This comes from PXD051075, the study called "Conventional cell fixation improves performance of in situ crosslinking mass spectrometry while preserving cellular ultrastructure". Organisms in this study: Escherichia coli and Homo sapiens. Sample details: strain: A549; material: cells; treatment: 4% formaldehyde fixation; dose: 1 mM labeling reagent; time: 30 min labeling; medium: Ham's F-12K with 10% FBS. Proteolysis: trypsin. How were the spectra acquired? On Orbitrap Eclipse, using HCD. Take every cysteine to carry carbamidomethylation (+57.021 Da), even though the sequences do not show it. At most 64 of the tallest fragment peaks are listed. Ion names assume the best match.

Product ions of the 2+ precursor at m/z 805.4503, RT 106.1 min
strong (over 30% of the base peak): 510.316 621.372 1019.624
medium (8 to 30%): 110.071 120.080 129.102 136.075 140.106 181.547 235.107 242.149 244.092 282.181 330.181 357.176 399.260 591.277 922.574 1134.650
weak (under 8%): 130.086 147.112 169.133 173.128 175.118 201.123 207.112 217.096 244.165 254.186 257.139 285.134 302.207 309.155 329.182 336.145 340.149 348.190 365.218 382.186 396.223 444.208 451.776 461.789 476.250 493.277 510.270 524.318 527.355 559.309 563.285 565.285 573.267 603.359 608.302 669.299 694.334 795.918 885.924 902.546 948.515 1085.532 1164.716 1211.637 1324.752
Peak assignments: y2 +K(prop)V 302.207 | y3 +P 399.260 | y4 +K 527.355 | y7 +PNK(prop) 922.574 | y7^2+ 461.789 | y8 +P 1019.624 | y8^2+ 510.316 | y9 +D 1134.650 | b2 +FS 235.107 | b3 +L 348.190 | b4 +Q 476.250 | b5 +D 591.277 | b10 1211.637 | b2-18 217.096 | b3-18 330.181 | b5-18 573.267 | a2 207.112 | a5 563.285 | SL-28 internal 173.128 | SL internal 201.123 | LQ internal 242.149 | QD internal 244.092 | PK(prop)-28 internal 254.186 | PK(prop) internal 282.181 | PPN internal 309.155 | SLQ internal 329.182 | LQD internal 357.176 | PNK(prop) internal 396.223 | SLQD internal 444.208 | PPNK(prop) internal 493.277 | PNK(prop)K internal 524.318 | PPNK(prop)K internal 621.372 | immonium F 120.080
Best match: FSLQDPPNK(prop)KPK(prop)V
ID confidence: 85%
Modified residues: propionylation on K9 and propionylation on K12 | Molecular formula: C75H120N18O21 | Theoretical neutral mass: 1608.8875 Da | Share of listed intensity explained: 70% | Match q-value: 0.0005 | Protein match: UDP-glucose 6-dehydrogenase (UGDH, O60701) | Protein's organism: Homo sapiens | Measured neutral mass: 1608.886 Da | Stretches of unproven order: F1-S2, P7-K9, K12-V13